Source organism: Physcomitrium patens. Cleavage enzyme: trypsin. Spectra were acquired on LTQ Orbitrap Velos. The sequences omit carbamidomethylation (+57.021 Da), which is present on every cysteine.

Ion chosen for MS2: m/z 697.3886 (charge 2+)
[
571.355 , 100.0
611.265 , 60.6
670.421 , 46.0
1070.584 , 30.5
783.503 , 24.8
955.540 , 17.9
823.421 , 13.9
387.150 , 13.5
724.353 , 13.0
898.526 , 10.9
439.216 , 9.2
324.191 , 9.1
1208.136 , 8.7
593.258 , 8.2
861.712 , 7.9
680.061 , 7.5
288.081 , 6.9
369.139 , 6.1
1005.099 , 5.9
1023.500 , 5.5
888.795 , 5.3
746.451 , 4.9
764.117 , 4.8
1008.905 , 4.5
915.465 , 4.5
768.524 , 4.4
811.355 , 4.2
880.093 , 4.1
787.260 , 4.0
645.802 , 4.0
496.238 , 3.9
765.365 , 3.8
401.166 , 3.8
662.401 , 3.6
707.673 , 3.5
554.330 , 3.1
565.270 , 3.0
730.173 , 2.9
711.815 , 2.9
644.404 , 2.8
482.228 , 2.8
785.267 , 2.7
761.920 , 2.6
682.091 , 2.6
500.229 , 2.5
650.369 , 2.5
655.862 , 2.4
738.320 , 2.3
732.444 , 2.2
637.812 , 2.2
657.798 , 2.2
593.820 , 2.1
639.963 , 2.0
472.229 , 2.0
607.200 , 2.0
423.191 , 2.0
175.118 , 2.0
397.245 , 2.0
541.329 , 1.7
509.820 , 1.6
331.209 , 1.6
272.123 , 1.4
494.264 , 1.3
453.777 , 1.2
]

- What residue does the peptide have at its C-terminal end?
  Arginine (R).

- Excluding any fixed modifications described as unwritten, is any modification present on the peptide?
  Yes. On the peptide: cyclisation to pyroglutamate on the N-terminus.

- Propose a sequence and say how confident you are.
  (pyro)-QIVDGDLVPSLVR
Conf.: confident, 99%

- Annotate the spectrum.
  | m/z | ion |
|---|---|
| 175.118 | y1 |
| 571.355 | y5 |
| 670.421 | y6 |
| 783.503 | y7 |
| 898.526 | y8 |
| 955.540 | y9 |
| 1070.584 | y10 |
| 324.191 | b3 |
| 439.216 | b4 |
| 496.238 | b5 |
| 611.265 | b6 |
| 724.353 | b7 |
| 823.421 | b8 |
| 554.330 | y5-NH3 |
| 593.258 | b6-H2O |
| 272.123 | internal VDG |
| 288.081 | internal DGD |
| 387.150 | internal VDGD |
| 397.245 | internal LVPS |
| 401.166 | internal DGDL |

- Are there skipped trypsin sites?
  Missed sites: 0.

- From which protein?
  Acetolactate synthase (LOC112290562, A9T869), residues 175 to 187.

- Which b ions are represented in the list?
  b3, b4, b5, b6, b7 and b8.

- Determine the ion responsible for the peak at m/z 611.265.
  The ion b6 gives the peak at m/z 611.265; it corresponds to the first 6 residues (QIVDGD), charge 1+.